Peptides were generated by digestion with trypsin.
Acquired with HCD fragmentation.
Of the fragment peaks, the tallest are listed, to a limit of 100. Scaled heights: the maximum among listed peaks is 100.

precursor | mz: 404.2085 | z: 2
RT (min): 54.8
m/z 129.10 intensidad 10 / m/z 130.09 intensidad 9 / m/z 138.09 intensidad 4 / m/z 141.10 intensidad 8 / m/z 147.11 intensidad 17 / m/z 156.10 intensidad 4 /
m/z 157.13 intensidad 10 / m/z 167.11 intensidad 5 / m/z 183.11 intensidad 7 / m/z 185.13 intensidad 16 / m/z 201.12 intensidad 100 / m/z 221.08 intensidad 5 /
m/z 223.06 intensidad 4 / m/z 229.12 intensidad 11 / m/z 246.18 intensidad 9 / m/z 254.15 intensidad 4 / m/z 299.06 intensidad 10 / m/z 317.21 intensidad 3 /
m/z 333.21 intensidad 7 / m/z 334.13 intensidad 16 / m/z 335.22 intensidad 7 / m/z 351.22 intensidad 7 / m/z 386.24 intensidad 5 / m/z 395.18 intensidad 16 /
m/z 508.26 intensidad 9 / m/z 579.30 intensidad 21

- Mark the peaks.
  129.10 (y1-18) | 130.09 (y1-17) | 147.11 (y1) | 157.13 (internal LA-28) | 185.13 (internal LA) | 201.12 (a2) | 229.12 (b2) | 246.18 (y2) | 334.13 (internal AIC(mmts)) | 395.18 (y3) | 508.26 (y4) | 579.30 (y5)

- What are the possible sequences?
  1) DLAIC(mmts)VK (0.99)

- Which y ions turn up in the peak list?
  y1, y2, y3, y4 and y5.

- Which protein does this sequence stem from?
  Isocitrate dehydrogenase [NADP] (idh-1, H9G2T4, Caenorhabditis elegans), residues 397 to 403.